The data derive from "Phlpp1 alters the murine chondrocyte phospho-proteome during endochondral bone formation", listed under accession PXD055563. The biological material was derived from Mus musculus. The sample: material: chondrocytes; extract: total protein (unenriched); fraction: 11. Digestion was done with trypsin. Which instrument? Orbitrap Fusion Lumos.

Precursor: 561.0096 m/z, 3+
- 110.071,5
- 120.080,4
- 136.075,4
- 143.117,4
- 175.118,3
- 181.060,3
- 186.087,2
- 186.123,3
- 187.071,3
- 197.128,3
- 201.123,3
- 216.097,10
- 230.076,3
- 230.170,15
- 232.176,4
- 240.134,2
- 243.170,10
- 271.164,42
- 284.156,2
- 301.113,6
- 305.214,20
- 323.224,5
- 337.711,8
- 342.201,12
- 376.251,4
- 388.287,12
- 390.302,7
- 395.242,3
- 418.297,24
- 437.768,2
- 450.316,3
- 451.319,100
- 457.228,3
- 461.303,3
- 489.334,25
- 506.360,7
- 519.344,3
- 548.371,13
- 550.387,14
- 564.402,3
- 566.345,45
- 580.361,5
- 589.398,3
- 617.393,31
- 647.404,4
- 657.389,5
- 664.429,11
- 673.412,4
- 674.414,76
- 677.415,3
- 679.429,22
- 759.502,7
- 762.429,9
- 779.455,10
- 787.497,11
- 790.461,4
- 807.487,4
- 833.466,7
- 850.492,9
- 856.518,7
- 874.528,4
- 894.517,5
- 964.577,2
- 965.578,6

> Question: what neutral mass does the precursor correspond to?
1680.007 Da = 3 × (m/z − 1.00728).

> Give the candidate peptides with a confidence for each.
[+304.2071]-LAQGISQLDK[+304.2071] (firm)

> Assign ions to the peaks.
451.319 -> y1; 674.414 -> b4; 566.345 -> y2; 617.393 -> b3; 489.334 -> b2; 418.297 -> b1; 679.429 -> y3; 305.214 -> intact tag; 787.497 -> b5; 216.097 -> int SQ; 759.502 -> a5; 390.302 -> a1; 856.518 -> b6-H2O; 894.517 -> y5; 657.389 -> b4-NH3; 874.528 -> b6; 790.461 -> y4-NH3; 807.487 -> y4; 589.398 -> a3; 201.123 -> int IS; 395.242 -> y4-H2O^2; 186.087 -> int QG

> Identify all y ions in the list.
y1, y2, y3, y4 and y5.

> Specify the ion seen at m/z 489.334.
Peak at m/z 489.334, assigned b2: the first 2 residues (LA), charge 1+.